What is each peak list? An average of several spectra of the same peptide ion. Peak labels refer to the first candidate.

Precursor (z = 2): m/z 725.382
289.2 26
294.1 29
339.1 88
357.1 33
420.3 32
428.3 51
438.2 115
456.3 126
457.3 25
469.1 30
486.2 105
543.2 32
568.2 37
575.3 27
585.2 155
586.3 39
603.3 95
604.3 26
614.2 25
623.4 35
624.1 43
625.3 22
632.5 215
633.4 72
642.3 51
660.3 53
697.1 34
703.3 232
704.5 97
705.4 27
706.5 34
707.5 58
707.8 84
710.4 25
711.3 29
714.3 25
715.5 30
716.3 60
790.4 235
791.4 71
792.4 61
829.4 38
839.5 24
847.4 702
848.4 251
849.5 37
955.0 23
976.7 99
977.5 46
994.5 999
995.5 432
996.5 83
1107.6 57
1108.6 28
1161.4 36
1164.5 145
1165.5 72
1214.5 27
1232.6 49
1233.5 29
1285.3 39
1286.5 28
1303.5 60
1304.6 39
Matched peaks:
- 289.2: y3
- 420.3: y4
- 703.3: y6
- 790.4: y7
- 847.4: y8
- 994.5: y9
- 1107.6: y10
- 1164.5: y11
- 632.5: y12(2+)
- 456.3: b5
- 603.3: b6
- 660.3: b7
- 1161.4: b11
- 1232.6: b12
- 1303.5: b13
- 829.4: y8-H2O
- 438.2: b5-H2O
- 585.2: b6-H2O
- 642.3: b7-H2O
- 1214.5: b12-H2O
- 428.3: a5
- 575.3: a6
- 716.3: parent-H2O(2+)
- 457.3: b5 M+1
- 604.3: b6 M+1
- 791.4: y7 M+1
- 848.4: y8 M+1
- 995.5: y9 M+1
- 1108.6: y10 M+1
- 1165.5: y11 M+1
- 1233.5: b12 M+1
- 1304.6: b13 M+1
Hits:
- VSVGIFGSPWMAAK, probability 0.99
PTMs: none; Molecular formula: C68H104N16O17S; Intensity explained: 76%

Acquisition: The sample is from Rattus norvegicus. Fragment ions were generated by CID. Low-resolution MS/MS; allow 0.5 m/z on fragment masses.